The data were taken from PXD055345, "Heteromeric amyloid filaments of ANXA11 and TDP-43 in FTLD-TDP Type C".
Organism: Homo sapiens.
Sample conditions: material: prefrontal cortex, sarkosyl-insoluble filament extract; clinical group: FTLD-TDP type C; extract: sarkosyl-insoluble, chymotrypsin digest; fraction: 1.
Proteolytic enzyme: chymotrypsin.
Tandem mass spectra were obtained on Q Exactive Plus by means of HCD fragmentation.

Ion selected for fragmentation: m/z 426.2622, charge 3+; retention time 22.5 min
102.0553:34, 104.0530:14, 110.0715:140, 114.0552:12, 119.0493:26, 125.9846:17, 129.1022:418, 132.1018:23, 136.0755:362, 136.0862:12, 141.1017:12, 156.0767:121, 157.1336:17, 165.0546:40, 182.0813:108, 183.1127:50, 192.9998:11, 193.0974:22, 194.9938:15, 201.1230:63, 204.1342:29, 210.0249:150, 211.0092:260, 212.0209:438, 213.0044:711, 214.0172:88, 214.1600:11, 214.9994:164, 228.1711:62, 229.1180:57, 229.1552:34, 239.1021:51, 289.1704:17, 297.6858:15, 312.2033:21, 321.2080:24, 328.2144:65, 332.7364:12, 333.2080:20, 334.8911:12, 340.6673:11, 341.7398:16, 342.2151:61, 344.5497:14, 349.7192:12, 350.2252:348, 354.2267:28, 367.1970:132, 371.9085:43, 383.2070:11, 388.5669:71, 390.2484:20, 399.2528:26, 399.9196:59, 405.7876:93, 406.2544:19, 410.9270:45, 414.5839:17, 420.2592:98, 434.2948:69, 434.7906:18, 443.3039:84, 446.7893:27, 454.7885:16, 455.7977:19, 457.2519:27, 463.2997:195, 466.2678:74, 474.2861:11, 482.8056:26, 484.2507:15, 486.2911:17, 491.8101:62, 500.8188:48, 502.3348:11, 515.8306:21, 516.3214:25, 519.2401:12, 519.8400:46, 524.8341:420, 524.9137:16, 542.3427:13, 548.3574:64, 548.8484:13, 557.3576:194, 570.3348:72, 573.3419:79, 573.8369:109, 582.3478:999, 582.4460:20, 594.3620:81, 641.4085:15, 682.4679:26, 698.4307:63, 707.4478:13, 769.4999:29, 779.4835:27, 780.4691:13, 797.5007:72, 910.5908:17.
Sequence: LDGRKIKVKGY (almost certain, 99%)
Modifications: none | Monoisotopic mass: 1275.7663 Da | Share of listed intensity explained: 44% | Bond coverage: 8 of 10 | Observed mass: 1275.765 Da | Residues whose order the peaks leave open: G3-K5
Peak assignments:
imm Y	136.0755
y1	182.0813
a2	201.1230
b2	229.1180
y2	239.1021
y5-NH3²⁺	289.1704
y5²⁺	297.6858
b6-H2O²⁺	333.2080
b6²⁺	342.2151
y9³⁺	350.2252
y6²⁺	354.2267
y3	367.1970
y10³⁺	388.5669
b7²⁺	406.2544
parent-H2O³⁺	420.2592
b8-H2O²⁺	446.7893
b8²⁺	455.7977
DGRK internal	457.2519
y4	466.2678
y9-NH3²⁺	516.3214
b9²⁺	519.8400
y9²⁺	524.8341
a5	542.3427
b10²⁺	548.3574
b5	570.3348
y10-H2O²⁺	573.3419
y10-NH3²⁺	573.8369
y10²⁺	582.3478
y5	594.3620
y6	707.4478
b8	910.5908